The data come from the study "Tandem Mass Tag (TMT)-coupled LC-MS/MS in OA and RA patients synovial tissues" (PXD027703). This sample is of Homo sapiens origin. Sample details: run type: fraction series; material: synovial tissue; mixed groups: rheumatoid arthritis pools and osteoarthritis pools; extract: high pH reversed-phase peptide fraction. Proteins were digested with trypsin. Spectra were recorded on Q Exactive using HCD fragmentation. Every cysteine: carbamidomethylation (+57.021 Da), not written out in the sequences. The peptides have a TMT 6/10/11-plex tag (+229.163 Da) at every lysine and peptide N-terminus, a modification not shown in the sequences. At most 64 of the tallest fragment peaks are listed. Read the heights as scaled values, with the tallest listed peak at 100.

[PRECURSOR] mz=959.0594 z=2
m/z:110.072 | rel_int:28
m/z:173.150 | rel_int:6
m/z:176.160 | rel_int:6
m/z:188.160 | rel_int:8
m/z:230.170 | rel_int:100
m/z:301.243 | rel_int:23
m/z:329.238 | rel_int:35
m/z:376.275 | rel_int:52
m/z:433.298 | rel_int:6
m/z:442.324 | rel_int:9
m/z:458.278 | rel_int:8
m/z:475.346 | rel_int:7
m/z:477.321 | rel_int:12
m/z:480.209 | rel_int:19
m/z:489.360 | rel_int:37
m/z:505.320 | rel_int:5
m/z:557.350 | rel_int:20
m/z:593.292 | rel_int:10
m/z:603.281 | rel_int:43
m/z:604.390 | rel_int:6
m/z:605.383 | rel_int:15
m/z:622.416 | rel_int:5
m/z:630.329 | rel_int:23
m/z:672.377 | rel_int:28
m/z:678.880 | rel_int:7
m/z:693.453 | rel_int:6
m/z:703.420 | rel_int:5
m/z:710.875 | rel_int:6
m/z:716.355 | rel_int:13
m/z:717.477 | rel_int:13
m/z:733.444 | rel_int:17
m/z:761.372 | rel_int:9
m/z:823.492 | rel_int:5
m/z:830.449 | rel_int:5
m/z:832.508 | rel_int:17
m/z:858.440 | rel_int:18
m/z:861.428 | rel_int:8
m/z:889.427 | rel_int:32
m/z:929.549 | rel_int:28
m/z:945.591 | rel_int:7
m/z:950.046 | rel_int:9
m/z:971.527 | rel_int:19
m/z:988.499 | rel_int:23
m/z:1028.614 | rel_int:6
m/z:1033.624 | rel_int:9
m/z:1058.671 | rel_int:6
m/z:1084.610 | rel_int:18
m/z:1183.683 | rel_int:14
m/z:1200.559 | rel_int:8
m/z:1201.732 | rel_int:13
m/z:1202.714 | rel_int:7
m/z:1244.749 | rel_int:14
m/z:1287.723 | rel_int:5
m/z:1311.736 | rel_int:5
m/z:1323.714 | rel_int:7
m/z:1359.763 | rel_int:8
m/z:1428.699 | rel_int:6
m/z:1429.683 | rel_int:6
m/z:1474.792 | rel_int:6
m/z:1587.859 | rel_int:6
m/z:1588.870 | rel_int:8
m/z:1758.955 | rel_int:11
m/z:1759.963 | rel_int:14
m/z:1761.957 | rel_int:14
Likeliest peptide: VLDDGELLVQQTK as its M+1 isotope, probability 90%
PTMs: only the fixed ones
Elemental formula: C79[13C]8H148N18[15N]2O27
Monoisotopic mass: 1915.1032 Da
Intensity explained: 48%
Bond coverage: 11 of 12
Observed mass: 1916.104 Da (M+1 peak)
Peak identities: 230.170: cleaved tag; 301.243: a1; 329.238: b1; 376.275: y1; 442.324: b2; 477.321: y2; 557.350: b3; 605.383: y3; 672.377: b4; 733.444: y4; 830.449: a6; 832.508: y5; 858.440: b6; 945.591: y6; 950.046: p-NH3 2+; 971.527: b7; 1058.671: y7; 1084.610: b8; 1183.683: b9; 1244.749: y9; 1311.736: b10; 1359.763: y10; 1474.792: y11
Probable second peptide in the scan: VEGDMQVPDLDIK, charge 2, m/z 959.03; its peaks: 458.278: b2; 489.360: y2; 604.390: y3; 630.329: b4; 761.372: b5; 889.427: b6; 929.549: y6; 988.499: b7; 1028.614: y7; 1287.723: y9